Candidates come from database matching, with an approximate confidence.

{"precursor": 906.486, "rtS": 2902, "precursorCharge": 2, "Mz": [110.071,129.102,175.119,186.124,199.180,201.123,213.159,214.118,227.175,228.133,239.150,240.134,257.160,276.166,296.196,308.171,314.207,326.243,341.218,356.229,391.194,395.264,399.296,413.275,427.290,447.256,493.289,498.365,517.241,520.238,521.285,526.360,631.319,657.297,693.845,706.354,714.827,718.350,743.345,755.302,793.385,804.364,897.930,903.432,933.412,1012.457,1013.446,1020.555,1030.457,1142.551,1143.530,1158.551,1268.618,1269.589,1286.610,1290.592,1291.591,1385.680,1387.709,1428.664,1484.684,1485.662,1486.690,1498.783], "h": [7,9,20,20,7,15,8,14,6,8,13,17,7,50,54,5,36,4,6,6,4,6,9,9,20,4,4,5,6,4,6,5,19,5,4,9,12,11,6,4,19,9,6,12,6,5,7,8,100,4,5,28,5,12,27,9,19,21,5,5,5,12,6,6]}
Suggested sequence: LSLLVQKPEFHEDTR
Conf.: very high
Calculated mass: 1810.9577 Da; Intensity explained: 63%; Bonds covered: 13 of 14
Peak annotations:
175.119 → y1
276.166 → y2
391.194 → y3
520.238 → y4
657.297 → y5
804.364 → y6
933.412 → y7
1030.457 → y8
1158.551 → y9
1286.610 → y10
1385.680 → y11
201.123 → b2
314.207 → b3
427.290 → b4
526.360 → b5
1012.457 → y8-H2O
1269.589 → y10-NH3
296.196 → b3-H2O
399.296 → a4
498.365 → a5
199.180 → int(LL-CO)
213.159 → int(LV)
227.175 → int(LL)
228.133 → int(VQ)
257.160 → int(QK)
326.243 → int(LLV)
341.218 → int(LVQ)
356.229 → int(VQK)
413.275 → int(SLLV)
755.302 → int(PEFHED)
110.071 → imm(H)

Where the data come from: The sample was prepared from Homo sapiens. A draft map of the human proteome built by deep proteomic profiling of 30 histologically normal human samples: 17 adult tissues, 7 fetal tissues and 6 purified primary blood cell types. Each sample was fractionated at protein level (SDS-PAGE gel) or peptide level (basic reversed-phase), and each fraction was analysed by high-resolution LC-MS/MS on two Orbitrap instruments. Experimental condition: clinical group: histologically normal; time: adult; material: platelets; extract: SDS-PAGE gel protein fractionation; method: gel fractionation, LTQ Orbitrap Elite; fraction: 17. Enzymatic digestion was performed using trypsin. The fragmentation method was HCD.